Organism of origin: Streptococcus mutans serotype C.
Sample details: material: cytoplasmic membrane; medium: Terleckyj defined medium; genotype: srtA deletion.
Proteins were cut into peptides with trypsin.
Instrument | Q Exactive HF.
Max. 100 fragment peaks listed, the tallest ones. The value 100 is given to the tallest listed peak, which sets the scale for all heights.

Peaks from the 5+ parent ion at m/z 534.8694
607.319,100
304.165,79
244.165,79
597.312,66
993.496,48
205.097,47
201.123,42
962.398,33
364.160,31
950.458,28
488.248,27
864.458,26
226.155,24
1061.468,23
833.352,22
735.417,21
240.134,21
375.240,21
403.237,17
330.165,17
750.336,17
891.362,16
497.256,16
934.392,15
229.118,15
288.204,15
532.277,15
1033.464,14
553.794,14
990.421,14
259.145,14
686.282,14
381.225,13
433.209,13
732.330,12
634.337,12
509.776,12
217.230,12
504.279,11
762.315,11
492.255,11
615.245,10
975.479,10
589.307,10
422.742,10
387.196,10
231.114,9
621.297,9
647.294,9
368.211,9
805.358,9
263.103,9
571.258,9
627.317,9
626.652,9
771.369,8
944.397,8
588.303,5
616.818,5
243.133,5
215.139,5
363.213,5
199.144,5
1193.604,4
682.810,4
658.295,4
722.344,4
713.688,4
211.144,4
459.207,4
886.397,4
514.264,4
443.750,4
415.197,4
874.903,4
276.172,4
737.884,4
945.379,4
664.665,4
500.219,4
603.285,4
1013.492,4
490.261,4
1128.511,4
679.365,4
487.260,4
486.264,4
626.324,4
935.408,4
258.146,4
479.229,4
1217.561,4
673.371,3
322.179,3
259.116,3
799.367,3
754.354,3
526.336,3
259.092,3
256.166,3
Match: FGVVEFDNDRNAISIEEKPEHPK (high, 99%)
Calculated monoisotopic mass: 2669.3085 Da
Intensity explained: 64%
Protein's organism: Streptococcus mutans
Peak assignments: 244.165 (y2), 381.225 (y3), 607.319 (y5), 735.417 (y6), 368.211 (y6 2+), 864.458 (y7), 993.496 (y8), 497.256 (y8 2+), 553.794 (y9 2+), 1193.604 (y10), 597.312 (y10 2+), 588.303 (y15 3+), 626.324 (y16 3+), 664.665 (y17 3+), 713.688 (y18 3+), 205.097 (b2), 304.165 (b3), 403.237 (b4), 532.277 (b5), 647.294 (b11 2+), 682.810 (b12 2+), 226.155 (y2-H2O), 363.213 (y3-H2O), 492.255 (y4-H2O), 589.307 (y5-H2O), 975.479 (y8-H2O), 488.248 (y8-H2O 2+), 737.884 (y13-NH3 2+), 514.264 (b5-H2O), 276.172 (a3), 375.240 (a4), 504.279 (a5), 199.144 (int(VV)), 201.123 (int(IS)), 215.139 (int(IE-CO)), 229.118 (int(VE)), 240.134 (int(EK-H2O)), 243.133 (int(IE)), 256.166 (int(GVV)), 258.146 (int(EK)), 259.092 (int(EE)), 263.103 (int(FD)), 330.165 (int(SIE)), 364.160 (int(PEH)), 459.207 (int(SIEE)), 500.219 (int(NDRN))